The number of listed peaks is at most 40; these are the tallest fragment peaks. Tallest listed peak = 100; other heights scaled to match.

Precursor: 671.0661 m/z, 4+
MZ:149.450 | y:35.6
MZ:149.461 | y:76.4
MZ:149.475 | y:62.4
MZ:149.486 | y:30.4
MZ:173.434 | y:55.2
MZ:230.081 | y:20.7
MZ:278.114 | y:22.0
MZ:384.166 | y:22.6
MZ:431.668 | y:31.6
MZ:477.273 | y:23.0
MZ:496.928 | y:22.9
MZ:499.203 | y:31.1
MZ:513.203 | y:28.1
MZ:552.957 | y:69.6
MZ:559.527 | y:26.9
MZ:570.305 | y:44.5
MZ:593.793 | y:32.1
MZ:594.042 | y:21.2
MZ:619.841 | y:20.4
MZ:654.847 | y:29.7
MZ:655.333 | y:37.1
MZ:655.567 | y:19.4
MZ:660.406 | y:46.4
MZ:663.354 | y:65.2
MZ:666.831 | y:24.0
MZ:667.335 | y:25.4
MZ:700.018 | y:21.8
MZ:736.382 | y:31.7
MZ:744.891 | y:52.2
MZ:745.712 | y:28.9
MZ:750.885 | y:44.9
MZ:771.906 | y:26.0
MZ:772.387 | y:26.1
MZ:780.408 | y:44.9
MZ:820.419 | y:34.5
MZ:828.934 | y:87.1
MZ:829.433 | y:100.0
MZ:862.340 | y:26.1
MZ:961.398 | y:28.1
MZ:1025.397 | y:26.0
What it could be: not identified

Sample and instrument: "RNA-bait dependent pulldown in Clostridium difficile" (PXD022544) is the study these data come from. Sample source (organism): Clostridioides difficile 630. Experimental condition: strain: 630; material: cell lysate; extract: RNA-bait pull-down eluate (streptavidin beads). Enzyme used for proteolysis: trypsin. Instrument used: Orbitrap Fusion. Fragmentation used: HCD.